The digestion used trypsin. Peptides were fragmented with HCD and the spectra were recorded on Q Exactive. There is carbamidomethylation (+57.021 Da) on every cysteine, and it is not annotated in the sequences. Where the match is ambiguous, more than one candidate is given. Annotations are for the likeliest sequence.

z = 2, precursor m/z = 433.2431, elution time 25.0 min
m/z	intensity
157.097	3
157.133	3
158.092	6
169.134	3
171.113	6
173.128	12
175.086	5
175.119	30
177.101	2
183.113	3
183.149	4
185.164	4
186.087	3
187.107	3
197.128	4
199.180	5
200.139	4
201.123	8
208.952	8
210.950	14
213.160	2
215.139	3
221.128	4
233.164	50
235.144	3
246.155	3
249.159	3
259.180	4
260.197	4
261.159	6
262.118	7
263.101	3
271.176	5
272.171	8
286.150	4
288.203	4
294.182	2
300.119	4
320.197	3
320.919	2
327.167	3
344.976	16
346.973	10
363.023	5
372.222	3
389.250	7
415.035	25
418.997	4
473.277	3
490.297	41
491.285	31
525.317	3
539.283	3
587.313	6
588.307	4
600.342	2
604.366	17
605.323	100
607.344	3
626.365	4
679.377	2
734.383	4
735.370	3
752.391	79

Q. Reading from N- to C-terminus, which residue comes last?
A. That is arginine (R).

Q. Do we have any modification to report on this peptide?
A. Negative.

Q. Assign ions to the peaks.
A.
y1 +R 175.119
y2 +L 288.203
y3 +T 389.250
y4 +T 490.297
y5 +D 605.323
y6 +F 752.391
b2 +IF 261.159
y1-17 158.092
y2-17 271.176
y3-17 372.222
y5-18 587.313
y6-18 734.383
y6-17 735.370
a2 233.164
internal TL-18 197.128
internal TL 215.139
internal FD 263.101

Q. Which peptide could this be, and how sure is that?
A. IFDTTLR [confident]

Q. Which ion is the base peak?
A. m/z 605.323 is assigned as y5, that is, the last 5 residues (DTTLR), charge 1+.